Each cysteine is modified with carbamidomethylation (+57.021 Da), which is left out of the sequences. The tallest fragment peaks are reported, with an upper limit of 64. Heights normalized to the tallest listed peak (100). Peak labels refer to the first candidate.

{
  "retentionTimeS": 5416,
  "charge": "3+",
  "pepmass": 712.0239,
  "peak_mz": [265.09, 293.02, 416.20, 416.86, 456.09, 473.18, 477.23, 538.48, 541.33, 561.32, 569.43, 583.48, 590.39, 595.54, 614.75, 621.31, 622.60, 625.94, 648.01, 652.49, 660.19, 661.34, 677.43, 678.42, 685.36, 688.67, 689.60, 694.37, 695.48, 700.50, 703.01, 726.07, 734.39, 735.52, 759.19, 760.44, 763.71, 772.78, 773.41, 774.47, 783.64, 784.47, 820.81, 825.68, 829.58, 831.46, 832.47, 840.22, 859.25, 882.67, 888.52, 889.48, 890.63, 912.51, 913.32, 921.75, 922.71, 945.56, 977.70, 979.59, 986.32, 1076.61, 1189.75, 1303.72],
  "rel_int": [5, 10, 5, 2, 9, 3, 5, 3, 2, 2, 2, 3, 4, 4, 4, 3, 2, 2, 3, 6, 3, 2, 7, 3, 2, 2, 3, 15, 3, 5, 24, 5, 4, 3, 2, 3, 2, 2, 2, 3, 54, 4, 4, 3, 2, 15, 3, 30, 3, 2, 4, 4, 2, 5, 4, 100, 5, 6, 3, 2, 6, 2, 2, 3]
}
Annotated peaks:
y4: 477.23
y5 +I: 590.39
y6 +S: 677.43
y7 +G: 734.39
y8 +P: 831.46
y9 +N: 945.56
y9²⁺: 473.18
y12²⁺ +HVI: 648.01
y14²⁺ +GV: 726.07
y15²⁺ +N[Deamidated]: 783.64
y17²⁺ +YI: 921.75
b2 +YE: 293.02
b3 +Y: 456.09
b4 +I: 569.43
b9: 1076.61
b10²⁺ +I: 595.54
b11 +N: 1303.72
b11²⁺: 652.49
a2: 265.09
y16²⁺ or b7: 840.22
y6 isotope: 678.42
y8 isotope: 832.47
Call: YEYIN[Deamidated]GVHVINPGSISQSR
Assignment confidence: 0.90
Other possibilities: none
Calculated mass: 2133.0491 Da | Error: +0.4 ppm | Matched intensity: 64% | Backbone bonds with an ion: 12 of 18 | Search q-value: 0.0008 | Organism: Staphylococcus aureus | Order not shown by the fragments: Y1-E2, G6-V7, H8-V9, S16-R19

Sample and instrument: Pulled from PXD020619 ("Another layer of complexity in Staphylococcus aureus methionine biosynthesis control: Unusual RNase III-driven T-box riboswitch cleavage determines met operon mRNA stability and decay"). The specimen is from Staphylococcus aureus subsp. aureus str. Newman. The proteins were cleaved with trypsin. Dissociation method: CID. Low-resolution MS/MS; allow 0.5 m/z on fragment masses.